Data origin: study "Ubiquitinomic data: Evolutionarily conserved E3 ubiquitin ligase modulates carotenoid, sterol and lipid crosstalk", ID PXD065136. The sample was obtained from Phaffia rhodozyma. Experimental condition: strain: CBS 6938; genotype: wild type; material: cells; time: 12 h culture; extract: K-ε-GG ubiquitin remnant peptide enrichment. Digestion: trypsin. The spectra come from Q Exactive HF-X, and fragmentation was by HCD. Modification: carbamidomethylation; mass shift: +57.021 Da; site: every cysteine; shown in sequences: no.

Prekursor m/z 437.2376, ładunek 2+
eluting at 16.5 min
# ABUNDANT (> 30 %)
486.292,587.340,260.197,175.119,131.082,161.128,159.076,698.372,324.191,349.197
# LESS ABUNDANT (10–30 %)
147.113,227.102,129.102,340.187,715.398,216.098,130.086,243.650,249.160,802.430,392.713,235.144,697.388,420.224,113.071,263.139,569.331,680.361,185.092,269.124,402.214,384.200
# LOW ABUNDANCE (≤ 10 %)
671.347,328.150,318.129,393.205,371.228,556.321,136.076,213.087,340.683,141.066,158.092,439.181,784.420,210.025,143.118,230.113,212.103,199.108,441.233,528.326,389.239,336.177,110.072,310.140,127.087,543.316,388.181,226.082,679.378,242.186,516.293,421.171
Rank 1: ASQTPELK
How sure: 99%
Not ruled out: none
Monoisotopic mass: 872.4603 Da; Precursor mass error: +0.3 ppm; Explained intensity: 66%; Bond coverage: 7 of 7; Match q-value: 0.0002
What each peak is:
| m/z | ion |
|---|---|
| 486.29 | y4 |
| 587.34 | y5 |
| 260.20 | y2 |
| 131.08 | a2 |
| 159.08 | b2 |
| 698.37 | y6-NH3 |
| 349.20 | y6-H2O²⁺ |
| 147.11 | y1 |
| 227.10 | internal-PE |
| 129.10 | y1-H2O |
| 340.19 | internal-PEL |
| 715.40 | y6 |
| 216.10 | internal-SQ |
| 130.09 | y1-NH3 |
| 243.65 | y4²⁺ |
| 802.43 | y7 |
| 392.71 | y7-H2O²⁺ |
| 697.39 | y6-H2O |
| 569.33 | y5-H2O |
| 269.12 | b3-H2O |
| 328.15 | internal-TPE |
| 393.21 | y7-NH3²⁺ |
| 371.23 | y3-H2O |
| 141.07 | b2-H2O |
| 784.42 | y7-H2O |
| 230.11 | internal-QT |
| 212.10 | internal-QT-H2O |
| 199.11 | internal-TP |
| 441.23 | internal-TPEL |
| 389.24 | y3 |
| 310.14 | internal-TPE-H2O |
| 388.18 | b4 |
| 242.19 | y2-H2O |